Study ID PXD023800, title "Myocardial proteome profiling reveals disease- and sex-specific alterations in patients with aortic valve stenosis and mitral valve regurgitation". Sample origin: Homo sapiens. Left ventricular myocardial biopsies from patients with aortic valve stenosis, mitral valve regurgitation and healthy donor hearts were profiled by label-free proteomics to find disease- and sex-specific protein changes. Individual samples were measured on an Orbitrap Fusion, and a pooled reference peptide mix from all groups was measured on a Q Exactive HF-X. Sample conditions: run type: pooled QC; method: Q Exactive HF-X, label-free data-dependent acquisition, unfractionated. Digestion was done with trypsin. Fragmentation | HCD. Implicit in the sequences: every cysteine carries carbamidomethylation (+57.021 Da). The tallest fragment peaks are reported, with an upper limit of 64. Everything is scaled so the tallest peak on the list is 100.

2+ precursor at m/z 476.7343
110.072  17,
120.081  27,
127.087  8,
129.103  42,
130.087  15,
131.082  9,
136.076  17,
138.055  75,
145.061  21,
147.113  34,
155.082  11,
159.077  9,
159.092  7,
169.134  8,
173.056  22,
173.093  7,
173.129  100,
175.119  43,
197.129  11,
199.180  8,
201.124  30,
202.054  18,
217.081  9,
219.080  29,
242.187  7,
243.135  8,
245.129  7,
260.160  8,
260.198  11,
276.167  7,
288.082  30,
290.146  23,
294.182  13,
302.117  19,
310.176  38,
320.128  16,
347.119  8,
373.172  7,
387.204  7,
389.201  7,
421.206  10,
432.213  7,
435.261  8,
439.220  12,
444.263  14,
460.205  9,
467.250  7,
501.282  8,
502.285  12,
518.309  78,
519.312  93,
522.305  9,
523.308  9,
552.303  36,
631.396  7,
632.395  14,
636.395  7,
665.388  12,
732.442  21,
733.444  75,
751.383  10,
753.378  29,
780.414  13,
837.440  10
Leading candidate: N(+0.98)GDILEYK (99%)
Calculated mass: 951.4549 Da
Precursor mass error: -0.9 ppm
Bonds covered: 7 of 7
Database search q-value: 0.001
Species: Homo sapiens
Neutral mass: 951.454 Da
Fragment assignments:
110.072  17 <?>,
120.081  27 <?>,
127.087  8 <?>,
129.103  42 <y1-H2O>,
130.087  15 <y1-NH3>,
131.082  9 <?>,
136.076  17 <Y immonium>,
138.055  75 <?>,
145.061  21 <a2>,
147.113  34 <y1>,
155.082  11 <?>,
159.077  9 <?>,
159.092  7 <?>,
169.134  8 <?>,
173.056  22 <b2>,
173.093  7 <?>,
173.129  100 <?>,
175.119  43 <?>,
197.129  11 <?>,
199.180  8 <?>,
201.124  30 <?>,
202.054  18 <?>,
217.081  9 <?>,
219.080  29 <?>,
242.187  7 <?>,
243.135  8 <?>,
245.129  7 <?>,
260.160  8 <?>,
260.198  11 <?>,
276.167  7 <?>,
288.082  30 <b3>,
290.146  23 <?>,
294.182  13 <?>,
302.117  19 <?>,
310.176  38 <y2>,
320.128  16 <?>,
347.119  8 <?>,
373.172  7 <?>,
387.204  7 <?>,
389.201  7 <?>,
421.206  10 <y3-H2O>,
432.213  7 <?>,
435.261  8 <?>,
439.220  12 <y3>,
444.263  14 <?>,
460.205  9 <?>,
467.250  7 <?>,
501.282  8 <?>,
502.285  12 <?>,
518.309  78 <?>,
519.312  93 <?>,
522.305  9 <?>,
523.308  9 <?>,
552.303  36 <y4>,
631.396  7 <?>,
632.395  14 <?>,
636.395  7 <?>,
665.388  12 <y5>,
732.442  21 <?>,
733.444  75 <?>,
751.383  10 <?>,
753.378  29 <?>,
780.414  13 <y6>,
837.440  10 <y7>